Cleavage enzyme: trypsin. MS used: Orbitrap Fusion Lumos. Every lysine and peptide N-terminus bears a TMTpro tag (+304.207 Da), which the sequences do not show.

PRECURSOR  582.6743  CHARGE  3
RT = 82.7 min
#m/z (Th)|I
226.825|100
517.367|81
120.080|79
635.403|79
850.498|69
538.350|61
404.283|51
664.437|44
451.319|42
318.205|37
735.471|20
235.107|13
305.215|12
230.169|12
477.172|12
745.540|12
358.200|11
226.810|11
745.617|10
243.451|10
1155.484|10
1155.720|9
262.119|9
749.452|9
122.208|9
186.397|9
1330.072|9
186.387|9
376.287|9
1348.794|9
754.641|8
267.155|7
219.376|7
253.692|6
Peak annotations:
- 451.32: y1 +K
- 538.35: y2 +S
- 635.40: y3 +P
- 318.21: y3(2+)
- 749.45: y4 +N
- 404.28: b1 +V
- 517.37: b2 +I
- 664.44: b3 +F
- 735.47: b4 +A
- 850.50: b5 +D
- 376.29: a1
- 262.12: internal-FN
- 120.08: immonium F
- 305.22: cleaved tag
Call: VIFADFNPSK (99%)
Chemical formula: C70[13C]14H130N14[15N]4O21
Calculated mass: 1745.0009 Da
Precursor mass error: +0.1 ppm
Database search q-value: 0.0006
Measured neutral mass: 1745.001 Da
Order not shown by the fragments: none